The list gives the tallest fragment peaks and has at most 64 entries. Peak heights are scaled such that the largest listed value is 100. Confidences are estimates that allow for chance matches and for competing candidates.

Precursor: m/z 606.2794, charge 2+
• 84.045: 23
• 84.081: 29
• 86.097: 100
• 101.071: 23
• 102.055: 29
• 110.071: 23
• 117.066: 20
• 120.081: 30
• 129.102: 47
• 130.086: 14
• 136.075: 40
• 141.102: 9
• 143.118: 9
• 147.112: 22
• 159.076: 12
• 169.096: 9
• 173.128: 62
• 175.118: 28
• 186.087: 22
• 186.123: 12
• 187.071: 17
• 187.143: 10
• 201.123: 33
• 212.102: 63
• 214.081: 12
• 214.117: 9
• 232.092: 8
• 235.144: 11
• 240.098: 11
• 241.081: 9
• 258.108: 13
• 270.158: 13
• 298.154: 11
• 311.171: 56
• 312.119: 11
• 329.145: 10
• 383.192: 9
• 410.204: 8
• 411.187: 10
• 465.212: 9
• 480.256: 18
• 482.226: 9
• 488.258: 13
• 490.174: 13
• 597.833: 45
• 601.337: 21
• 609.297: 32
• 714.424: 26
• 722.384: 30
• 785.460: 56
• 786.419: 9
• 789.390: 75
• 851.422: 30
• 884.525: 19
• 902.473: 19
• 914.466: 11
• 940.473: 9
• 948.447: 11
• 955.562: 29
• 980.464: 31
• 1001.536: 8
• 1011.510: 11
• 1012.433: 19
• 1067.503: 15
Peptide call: [Carbamidomethyl]-SSEEIESAFR
ID confidence: 0.85
Modified residues: carbamidomethylation on the N-terminus | Calculated monoisotopic mass: 1210.5466 Da | Cleavages seen: 7 of 9 | From protein: Spectrin alpha chain, non-erythrocytic 1 (SPTAN1, Q13813) | Position in protein: 2405-2414
Annotated peaks:
- 86.097: Imm-L/I
- 609.297: y5
- 980.464: y8
- 120.081: Imm-F
- 722.384: y6
- 851.422: y7
- 102.055: Imm-E
- 175.118: y1
- 84.045: Imm-E-18
- 117.066: a1
- 480.256: y4
- 1067.503: y9
- 490.174: b4
- 214.081: b2-18
- 482.226: y8-17^2+
- 232.092: b2

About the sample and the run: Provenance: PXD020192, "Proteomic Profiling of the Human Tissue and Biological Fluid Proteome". Sample species: Homo sapiens. Label-free LC-MS/MS profiling of the normal human proteome across histologically normal tissues and organs collected at autopsy, combined with biological fluid data from healthy individuals. Tissues were pooled by tissue type and processed in duplicate; the runs here cover two brain regions. Experimental condition: material: frontal cortex; clinical group: normal. Proteolytic enzyme: trypsin. How were the spectra acquired? On Q Exactive HF, using HCD.